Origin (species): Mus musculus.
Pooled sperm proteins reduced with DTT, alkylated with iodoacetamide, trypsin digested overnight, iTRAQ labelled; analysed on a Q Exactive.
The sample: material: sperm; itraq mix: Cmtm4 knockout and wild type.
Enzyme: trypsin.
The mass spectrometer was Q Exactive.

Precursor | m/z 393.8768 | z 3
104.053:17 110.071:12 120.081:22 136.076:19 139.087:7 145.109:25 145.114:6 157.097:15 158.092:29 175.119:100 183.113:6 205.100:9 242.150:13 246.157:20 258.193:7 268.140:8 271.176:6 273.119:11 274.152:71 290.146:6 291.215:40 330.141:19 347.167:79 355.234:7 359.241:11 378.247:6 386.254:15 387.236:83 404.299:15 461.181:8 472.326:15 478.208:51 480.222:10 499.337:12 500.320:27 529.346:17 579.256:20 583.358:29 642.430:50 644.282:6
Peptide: (itraq4)-ELLTTMGDR (very strong)
PTMs: an iTRAQ 4-plex tag on the N-terminus
Monoisotopic mass: 1178.6087 Da
Mass error: -0.1 ppm
Explained intensity: 67%
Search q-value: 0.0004
Neutral mass: 1178.609 Da
Residues whose order the peaks leave open: none
Peak assignments:
175.12,y1
387.24,b2
347.17,y3
274.15,b1
478.21,y4
583.36,b4-H2O
158.09,y1-NH3
500.32,b3
145.11,cleaved tag
246.16,a1
579.26,y5
330.14,y3-NH3
104.05,imm. M
472.33,a3
359.24,a2
273.12,y2-NH3
461.18,y4-NH3
290.15,y2